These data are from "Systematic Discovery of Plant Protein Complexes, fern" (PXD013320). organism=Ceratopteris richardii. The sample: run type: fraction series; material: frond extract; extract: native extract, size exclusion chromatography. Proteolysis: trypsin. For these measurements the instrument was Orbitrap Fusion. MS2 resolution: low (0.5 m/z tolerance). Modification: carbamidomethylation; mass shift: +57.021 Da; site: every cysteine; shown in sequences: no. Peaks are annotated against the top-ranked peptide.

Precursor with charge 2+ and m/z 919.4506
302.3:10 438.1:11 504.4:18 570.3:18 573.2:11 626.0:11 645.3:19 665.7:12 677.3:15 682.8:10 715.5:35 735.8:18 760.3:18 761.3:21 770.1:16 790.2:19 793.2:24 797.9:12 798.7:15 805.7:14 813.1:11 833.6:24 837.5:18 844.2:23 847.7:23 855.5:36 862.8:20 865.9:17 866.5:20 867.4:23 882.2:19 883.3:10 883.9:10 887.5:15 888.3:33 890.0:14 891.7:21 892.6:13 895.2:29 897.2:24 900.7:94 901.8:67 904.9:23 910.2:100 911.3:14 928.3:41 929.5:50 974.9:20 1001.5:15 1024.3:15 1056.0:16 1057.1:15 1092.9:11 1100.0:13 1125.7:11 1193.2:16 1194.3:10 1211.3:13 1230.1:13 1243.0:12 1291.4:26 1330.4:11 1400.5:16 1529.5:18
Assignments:
438.1,y4
1193.2,y12
645.3,b5
813.1,b7
928.3,b8
1400.5,b13
1194.3,y12 M+1
Proposed sequence: MLMLRPADGNETAGAYK - 0.60
Measured neutral mass: 1836.887 Da